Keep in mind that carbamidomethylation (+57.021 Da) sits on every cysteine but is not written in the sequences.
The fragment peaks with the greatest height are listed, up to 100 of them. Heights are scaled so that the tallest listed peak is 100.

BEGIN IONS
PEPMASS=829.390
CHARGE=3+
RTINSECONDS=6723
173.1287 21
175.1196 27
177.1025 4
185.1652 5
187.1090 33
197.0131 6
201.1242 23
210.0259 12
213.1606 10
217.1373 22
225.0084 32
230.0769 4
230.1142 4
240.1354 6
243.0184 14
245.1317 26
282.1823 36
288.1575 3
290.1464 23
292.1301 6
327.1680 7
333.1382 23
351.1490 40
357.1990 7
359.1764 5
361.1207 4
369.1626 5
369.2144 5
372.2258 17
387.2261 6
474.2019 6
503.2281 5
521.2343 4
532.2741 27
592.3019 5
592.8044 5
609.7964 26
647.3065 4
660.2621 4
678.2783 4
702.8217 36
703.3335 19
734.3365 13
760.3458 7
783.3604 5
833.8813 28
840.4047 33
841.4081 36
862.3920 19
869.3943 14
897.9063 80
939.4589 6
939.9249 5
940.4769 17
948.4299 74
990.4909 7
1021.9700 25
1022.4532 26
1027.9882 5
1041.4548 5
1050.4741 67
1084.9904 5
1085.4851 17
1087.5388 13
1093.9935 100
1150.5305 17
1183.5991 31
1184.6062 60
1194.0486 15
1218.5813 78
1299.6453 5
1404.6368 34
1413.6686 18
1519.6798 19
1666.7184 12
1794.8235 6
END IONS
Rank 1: VSLSGFTGAFDGEPMKQSDLEDR - confident, 99%
Molecular formula: C106H164N28O39S; Monoisotopic mass: 2485.1431 Da; Bond coverage: 19 of 22; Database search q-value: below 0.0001; Precursor neutral mass: 2485.148 Da; Residues the ladder does not order: G12-E13, P14-M15, L20-E21
Annotation:
SL-CO internal: 173.13
y(1): 175.12
b(2): 187.11
SL internal: 201.12
TGA internal: 230.11
b(3)-H2O: 282.18
SLS internal: 288.16
y(2): 290.15
SGF internal: 292.13
PMK internal: 357.20
b(4)-H2O: 369.21
b(4): 387.23
y(4): 532.27
y(10)++: 609.80
y(5): 647.31
y(12)++: 702.82
y(6): 734.34
y(13)++: 760.35
y(14)++: 833.88
y(7): 862.39
y(15)++: 869.39
y(16)++: 897.91
y(17)-NH3++: 939.92
y(17)++: 948.43
y(8): 990.49
y(18)++: 1021.97
y(19)++: 1050.47
y(20)-H2O++: 1084.99
y(20)-NH3++: 1085.49
y(20)++: 1093.99
y(21)++: 1150.53
y(22)++: 1194.05
y(10): 1218.58
y(12): 1404.64
y(13): 1519.68
y(16): 1794.82
Probable co-eluting peptide: IMNDPFVGSLTFCR [z=2] - b(2) 245.13, b(3) 359.18, b(4) 474.20, y(7) 840.40, y(10) 1183.60

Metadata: The digesting enzyme was trypsin. The instrument in this experiment was Q Exactive.